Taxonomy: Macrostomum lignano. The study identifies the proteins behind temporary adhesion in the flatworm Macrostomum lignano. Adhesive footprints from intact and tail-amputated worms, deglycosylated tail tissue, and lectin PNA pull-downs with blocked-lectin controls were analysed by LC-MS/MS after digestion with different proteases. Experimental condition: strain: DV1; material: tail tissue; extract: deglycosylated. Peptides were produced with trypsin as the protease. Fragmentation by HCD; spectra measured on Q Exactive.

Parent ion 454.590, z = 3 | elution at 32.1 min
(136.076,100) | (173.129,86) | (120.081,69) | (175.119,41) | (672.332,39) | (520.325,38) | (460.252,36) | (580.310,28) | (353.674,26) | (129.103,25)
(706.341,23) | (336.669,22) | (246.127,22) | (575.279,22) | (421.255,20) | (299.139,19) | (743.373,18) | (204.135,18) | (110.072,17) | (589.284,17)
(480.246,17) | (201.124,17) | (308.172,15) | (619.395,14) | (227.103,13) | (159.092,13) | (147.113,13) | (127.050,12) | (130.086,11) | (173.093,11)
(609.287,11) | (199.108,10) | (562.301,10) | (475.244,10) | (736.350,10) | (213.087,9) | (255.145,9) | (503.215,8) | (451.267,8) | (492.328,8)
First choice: HGLIVVAPDTSPR
Probability: 99%
Elemental formula: C60H100N18O18 | Monoisotopic mass: 1360.7463 Da | Explained intensity: 33% | Cleavages seen: 8 of 12 | Precursor neutral mass: 1360.748 Da | Residues whose order the peaks leave open: H1-L3, T10-P12
Annotated peaks: 110.07 (H immonium), 175.12 (y1), 255.15 (y2-17), 308.17 (b3), 336.67 (y6^2), 421.26 (b4), 460.25 (y4), 492.33 (a5), 520.33 (b5), 575.28 (y5), 619.40 (b6), 672.33 (y6), 743.37 (y7)